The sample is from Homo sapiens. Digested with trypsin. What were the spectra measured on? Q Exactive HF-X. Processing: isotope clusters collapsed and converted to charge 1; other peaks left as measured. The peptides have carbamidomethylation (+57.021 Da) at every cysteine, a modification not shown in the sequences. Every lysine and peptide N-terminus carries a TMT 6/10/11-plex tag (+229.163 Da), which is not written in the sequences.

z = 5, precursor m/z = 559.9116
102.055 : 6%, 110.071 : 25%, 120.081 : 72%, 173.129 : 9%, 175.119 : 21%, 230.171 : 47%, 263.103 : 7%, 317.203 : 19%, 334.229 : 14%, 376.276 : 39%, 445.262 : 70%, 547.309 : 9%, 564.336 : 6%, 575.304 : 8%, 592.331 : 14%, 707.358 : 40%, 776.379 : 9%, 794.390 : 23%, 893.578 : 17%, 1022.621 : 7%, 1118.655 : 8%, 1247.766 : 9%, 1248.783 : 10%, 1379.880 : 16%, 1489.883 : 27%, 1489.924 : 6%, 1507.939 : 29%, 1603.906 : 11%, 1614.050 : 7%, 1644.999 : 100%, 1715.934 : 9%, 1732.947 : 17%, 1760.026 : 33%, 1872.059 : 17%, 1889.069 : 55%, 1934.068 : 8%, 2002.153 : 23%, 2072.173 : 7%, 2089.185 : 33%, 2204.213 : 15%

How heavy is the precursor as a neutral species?
Take the m/z, subtract 1.00728, multiply what remains by 5, and you get 2794.522 Da.

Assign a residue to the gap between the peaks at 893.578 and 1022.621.
The step is 129.043; glutamate (E) has residue mass 129.043 and matches it.

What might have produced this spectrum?
SQFDSLEDHQKETFLKR (prob. 99%)

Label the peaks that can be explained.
{"imm(E)": 102.055, "imm(H)": 110.071, "imm(F)": 120.081, "y1": 175.119, "cleaved tag": 230.171, "internal-FD": 263.103, "b1": 317.203, "b2": 445.262, "a3": 564.336, "b3-NH3": 575.304, "b3": 592.331, "b4": 707.358, "b5-H2O": 776.379, "b5": 794.390, "y5": 893.578, "y6": 1022.621, "y7": 1379.880, "y8-H2O": 1489.924, "y8": 1507.939, "y9": 1644.999, "y10": 1760.026, "y11": 1889.069, "y12": 2002.153, "y13-NH3": 2072.173, "y13": 2089.185, "y14": 2204.213}

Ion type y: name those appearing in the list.
y1, y5, y6, y7, y8, y9, y10, y11, y12, y13 and y14.

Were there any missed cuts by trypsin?
2 skipped, after K11 and K16.